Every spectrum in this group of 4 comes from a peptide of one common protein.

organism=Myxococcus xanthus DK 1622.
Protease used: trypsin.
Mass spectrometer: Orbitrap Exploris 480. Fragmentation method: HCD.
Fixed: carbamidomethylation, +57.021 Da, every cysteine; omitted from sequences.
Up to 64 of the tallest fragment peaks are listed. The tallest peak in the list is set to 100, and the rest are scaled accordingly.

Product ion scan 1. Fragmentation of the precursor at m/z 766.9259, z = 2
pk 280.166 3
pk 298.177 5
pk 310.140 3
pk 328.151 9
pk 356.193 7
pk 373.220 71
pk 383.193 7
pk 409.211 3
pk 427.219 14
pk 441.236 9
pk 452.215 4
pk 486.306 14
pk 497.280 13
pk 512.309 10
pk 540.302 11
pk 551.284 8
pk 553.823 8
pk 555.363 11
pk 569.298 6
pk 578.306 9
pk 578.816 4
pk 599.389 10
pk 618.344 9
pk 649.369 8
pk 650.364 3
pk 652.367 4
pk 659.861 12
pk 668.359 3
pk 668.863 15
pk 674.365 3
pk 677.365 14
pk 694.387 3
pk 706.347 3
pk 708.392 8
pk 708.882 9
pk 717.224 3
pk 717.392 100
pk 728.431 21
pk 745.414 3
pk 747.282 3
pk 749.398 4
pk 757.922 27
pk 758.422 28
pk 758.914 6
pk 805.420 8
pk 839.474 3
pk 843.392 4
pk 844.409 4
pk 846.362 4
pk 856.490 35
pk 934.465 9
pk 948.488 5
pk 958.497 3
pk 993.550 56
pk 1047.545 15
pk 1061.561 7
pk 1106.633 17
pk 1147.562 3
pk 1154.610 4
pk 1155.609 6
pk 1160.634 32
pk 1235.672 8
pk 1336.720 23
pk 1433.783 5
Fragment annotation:
| m/z | ion |
|---|---|
| 280.166 | b3-H2O |
| 298.177 | b3 |
| 310.140 | internal PTE-H2O |
| 328.151 | internal PTE |
| 356.193 | y3-NH3 |
| 373.220 | y3 |
| 409.211 | b4-H2O |
| 427.219 | b4 |
| 441.236 | internal PTEL |
| 486.306 | y4 |
| 497.280 | y8²⁺ |
| 512.309 | a5 |
| 540.302 | b5 |
| 553.823 | y9²⁺ |
| 599.389 | y5 |
| 618.344 | y10²⁺ |
| 649.369 | a6 |
| 659.861 | y11-H2O²⁺ |
| 668.863 | y11²⁺ |
| 677.365 | b6 |
| 708.392 | y12-H2O²⁺ |
| 708.882 | y12-NH3²⁺ |
| 717.392 | y12²⁺ |
| 728.431 | y6 |
| 757.922 | precursor-H2O²⁺ |
| 758.422 | precursor-NH3²⁺ |
| 805.420 | b7 |
| 839.474 | y7-NH3 |
| 856.490 | y7 |
| 934.465 | b8 |
| 993.550 | y8 |
| 1047.545 | b9 |
| 1106.633 | y9 |
| 1160.634 | b10 |
| 1235.672 | y10 |
| 1336.720 | y11 |
| 1433.783 | y12 |
Possible sequences:
1. VPTELHQELIPTR (99%)

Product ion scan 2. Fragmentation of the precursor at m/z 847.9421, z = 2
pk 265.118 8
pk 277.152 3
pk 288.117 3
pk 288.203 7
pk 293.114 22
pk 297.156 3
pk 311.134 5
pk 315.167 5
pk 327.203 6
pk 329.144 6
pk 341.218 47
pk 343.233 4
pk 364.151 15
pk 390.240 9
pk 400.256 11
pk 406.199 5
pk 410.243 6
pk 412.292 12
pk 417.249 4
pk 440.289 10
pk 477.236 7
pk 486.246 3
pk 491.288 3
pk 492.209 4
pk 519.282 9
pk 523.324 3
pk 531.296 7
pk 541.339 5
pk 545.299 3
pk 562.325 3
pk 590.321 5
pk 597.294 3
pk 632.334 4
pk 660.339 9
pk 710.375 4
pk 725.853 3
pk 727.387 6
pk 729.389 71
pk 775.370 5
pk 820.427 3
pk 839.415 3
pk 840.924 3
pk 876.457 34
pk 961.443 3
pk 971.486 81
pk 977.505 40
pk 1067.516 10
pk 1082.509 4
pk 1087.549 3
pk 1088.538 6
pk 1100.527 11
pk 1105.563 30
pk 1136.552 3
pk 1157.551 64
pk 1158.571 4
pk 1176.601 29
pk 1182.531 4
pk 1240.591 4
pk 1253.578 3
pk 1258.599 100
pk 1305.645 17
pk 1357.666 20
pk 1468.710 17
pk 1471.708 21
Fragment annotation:
| m/z | ion |
|---|---|
| 288.203 | y2 |
| 311.134 | internal EAQ-H2O |
| 329.144 | internal EAQ |
| 364.151 | internal YEA |
| 390.240 | b3 |
| 406.199 | internal IYE |
| 417.249 | y3 |
| 477.236 | internal IYEA |
| 491.288 | a4 |
| 492.209 | internal YEAQ |
| 519.282 | b4 |
| 545.299 | y4 |
| 562.325 | a5 |
| 590.321 | b5 |
| 632.334 | y5 |
| 725.853 | y12-H2O²⁺ |
| 729.389 | y6 |
| 876.457 | y7 |
| 977.505 | y8 |
| 1087.549 | y9-H2O |
| 1088.538 | y9-NH3 |
| 1105.563 | y9 |
| 1176.601 | y10 |
| 1305.645 | y11 |
| 1468.710 | y12 |
Possible sequences:
1. LIYEAQTFPSQELR (99%)

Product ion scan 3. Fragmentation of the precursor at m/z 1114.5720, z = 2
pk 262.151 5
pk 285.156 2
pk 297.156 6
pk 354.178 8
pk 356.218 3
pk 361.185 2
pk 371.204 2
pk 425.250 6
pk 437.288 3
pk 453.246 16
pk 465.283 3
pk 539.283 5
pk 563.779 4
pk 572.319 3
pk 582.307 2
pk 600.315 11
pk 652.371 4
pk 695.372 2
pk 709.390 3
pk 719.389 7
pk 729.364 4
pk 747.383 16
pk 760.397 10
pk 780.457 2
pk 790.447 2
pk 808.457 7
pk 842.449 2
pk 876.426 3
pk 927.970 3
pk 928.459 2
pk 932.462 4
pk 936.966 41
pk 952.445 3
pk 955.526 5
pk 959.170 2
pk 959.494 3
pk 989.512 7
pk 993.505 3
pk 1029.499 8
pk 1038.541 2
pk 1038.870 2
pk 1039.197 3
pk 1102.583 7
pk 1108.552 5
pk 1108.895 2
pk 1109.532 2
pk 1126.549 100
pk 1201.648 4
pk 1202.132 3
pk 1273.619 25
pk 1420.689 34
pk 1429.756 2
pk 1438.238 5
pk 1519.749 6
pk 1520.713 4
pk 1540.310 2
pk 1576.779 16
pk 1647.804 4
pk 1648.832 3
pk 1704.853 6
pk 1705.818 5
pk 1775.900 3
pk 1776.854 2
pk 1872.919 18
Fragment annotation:
| m/z | ion |
|---|---|
| 285.156 | internal GAGV |
| 297.156 | internal PAGA |
| 354.178 | internal PAGAG |
| 356.218 | b3 |
| 361.185 | y3 |
| 453.246 | internal PAGAGV |
| 563.779 | y11²⁺ |
| 652.371 | b7 |
| 709.390 | b8 |
| 760.397 | y7 |
| 780.457 | a9 |
| 790.447 | b9-H2O |
| 808.457 | b9 |
| 927.970 | y19-H2O²⁺ |
| 928.459 | y19-NH3²⁺ |
| 936.966 | y19²⁺ |
| 955.526 | b10 |
| 993.505 | y20²⁺ |
| 1029.499 | y10 |
| 1108.552 | y11-H2O |
| 1109.532 | y11-NH3 |
| 1126.549 | y11 |
| 1273.619 | y12 |
| 1420.689 | y13 |
| 1519.749 | y14 |
| 1576.779 | y15 |
| 1647.804 | y16 |
| 1704.853 | y17 |
| 1872.919 | y19 |
Possible sequences:
1. ELIPAGAGVFFPPGDSQALADR (99%)

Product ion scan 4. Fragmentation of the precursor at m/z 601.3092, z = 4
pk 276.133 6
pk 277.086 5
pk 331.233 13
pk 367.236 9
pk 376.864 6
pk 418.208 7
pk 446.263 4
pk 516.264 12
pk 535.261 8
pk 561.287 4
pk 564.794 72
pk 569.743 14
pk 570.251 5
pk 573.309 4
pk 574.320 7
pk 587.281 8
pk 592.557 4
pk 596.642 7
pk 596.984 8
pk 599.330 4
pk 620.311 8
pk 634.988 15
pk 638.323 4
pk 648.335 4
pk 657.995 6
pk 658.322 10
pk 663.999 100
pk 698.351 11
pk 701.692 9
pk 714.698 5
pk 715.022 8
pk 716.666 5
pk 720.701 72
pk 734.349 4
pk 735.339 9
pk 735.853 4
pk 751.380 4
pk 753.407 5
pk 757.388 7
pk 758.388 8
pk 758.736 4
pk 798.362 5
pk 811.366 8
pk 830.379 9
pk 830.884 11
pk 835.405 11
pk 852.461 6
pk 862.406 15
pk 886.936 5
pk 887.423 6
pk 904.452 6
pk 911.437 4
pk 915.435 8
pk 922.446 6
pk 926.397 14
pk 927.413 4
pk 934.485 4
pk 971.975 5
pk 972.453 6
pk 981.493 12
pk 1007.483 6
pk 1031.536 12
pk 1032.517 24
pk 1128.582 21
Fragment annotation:
| m/z | ion |
|---|---|
| 276.133 | internal FQ |
| 331.233 | y3 |
| 376.864 | y10³⁺ |
| 418.208 | y7²⁺ |
| 446.263 | y4 |
| 516.264 | y9²⁺ |
| 561.287 | y5 |
| 564.794 | y10²⁺ |
| 596.642 | y15³⁺ |
| 620.311 | y11-NH3²⁺ |
| 634.988 | y16³⁺ |
| 663.999 | y17³⁺ |
| 698.351 | y6 |
| 701.692 | y18³⁺ |
| 720.701 | y19³⁺ |
| 758.388 | y20³⁺ |
| 835.405 | y7 |
| 852.461 | b8-H2O |
| 934.485 | y8 |
| 981.493 | b9-H2O |
| 1031.536 | y9 |
| 1128.582 | y10 |
Possible sequences:
1. ELGLSDRVEFQPPVHHDDLAK (99%)

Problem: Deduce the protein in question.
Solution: Glycosyl transferase, group 1 (MXAN_2992, Q1D822).

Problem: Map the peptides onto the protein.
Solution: LIYEAQTFPSQELR (75-88), ELGLSDRVEFQPPVHHDDLAK (216-236), ELIPAGAGVFFPPGDSQALADR (284-305), VPTELHQELIPTR (724-736).

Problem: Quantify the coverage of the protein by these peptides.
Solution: A total of 70 of 1030 residues (7%).